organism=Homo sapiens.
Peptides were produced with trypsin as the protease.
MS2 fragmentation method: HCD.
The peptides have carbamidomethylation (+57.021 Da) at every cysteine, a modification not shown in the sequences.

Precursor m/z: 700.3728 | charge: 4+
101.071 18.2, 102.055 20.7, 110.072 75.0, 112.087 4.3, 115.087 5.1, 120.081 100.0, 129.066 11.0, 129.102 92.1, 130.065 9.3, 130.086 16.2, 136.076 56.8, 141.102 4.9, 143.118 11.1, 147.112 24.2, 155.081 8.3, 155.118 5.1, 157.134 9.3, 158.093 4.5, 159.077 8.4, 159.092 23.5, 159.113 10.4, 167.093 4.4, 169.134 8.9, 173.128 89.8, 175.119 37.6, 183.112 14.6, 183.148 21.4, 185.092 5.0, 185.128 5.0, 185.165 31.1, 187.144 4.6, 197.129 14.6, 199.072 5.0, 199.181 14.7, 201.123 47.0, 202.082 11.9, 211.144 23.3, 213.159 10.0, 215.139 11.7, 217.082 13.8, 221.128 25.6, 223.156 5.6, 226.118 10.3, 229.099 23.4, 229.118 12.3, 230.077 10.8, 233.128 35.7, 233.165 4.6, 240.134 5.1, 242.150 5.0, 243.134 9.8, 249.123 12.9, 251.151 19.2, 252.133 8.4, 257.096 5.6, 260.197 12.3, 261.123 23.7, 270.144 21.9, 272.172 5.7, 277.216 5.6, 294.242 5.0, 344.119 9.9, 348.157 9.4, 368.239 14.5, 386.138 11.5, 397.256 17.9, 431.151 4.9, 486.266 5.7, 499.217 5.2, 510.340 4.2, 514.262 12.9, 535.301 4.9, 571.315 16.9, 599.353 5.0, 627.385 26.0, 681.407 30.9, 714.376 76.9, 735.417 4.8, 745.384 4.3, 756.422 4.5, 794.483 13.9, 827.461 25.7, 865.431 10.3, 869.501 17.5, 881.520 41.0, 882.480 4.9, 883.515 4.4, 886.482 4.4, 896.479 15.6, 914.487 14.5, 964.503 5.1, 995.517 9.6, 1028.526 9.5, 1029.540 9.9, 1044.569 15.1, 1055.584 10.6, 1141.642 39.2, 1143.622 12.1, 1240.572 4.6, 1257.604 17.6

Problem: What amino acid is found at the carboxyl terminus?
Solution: Lysine, i.e. K.

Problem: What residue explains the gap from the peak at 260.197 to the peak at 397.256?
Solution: The gap comes to 137.059. The residue that fits is histidine (H), residue mass 137.059.

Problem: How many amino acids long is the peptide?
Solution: Its length is 25 residues.

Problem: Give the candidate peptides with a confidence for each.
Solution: SLERLDLSNNDISSLPYSLGNLHLK
Conf.: 99%
Lower-ranked matches: none

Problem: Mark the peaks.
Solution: 102.055 = imm(E); 110.072 = imm(H); 112.087 = imm(R-NH3); 129.102 = y1-H2O; 130.086 = y1-NH3; 136.076 = imm(Y); 147.112 = y1; 173.128 = a2; 183.112 = b2-H2O; 183.148 = int(LP-CO); 201.123 = b2; 202.082 = int(SN); 211.144 = int(LP); 215.139 = int(LE-CO); 223.156 = int(LH-CO); 229.118 = int(LD); 230.077 = int(ND); 233.128 = int(PY-CO); 243.134 = int(LE); 251.151 = int(LH); 260.197 = y2; 261.123 = int(PY); 344.119 = int(NND); 348.157 = int(PYS); 397.256 = y3; 431.151 = int(SNND); 486.266 = b4; 510.340 = y4; 514.262 = int(ERLD); 571.315 = y10^2; 599.353 = b5; 681.407 = y6; 714.376 = b6; 794.483 = y7; 827.461 = b7; 881.520 = y8; 896.479 = b8-H2O; 914.487 = b8; 1028.526 = b9; 1044.569 = y9; 1141.642 = y10; 1240.572 = b11-NH3; 1257.604 = b11

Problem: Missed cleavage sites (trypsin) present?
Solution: 1 missed: after R4.

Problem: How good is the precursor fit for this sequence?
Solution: Theoretical m/z = 700.3725, thus error = +0.4 ppm.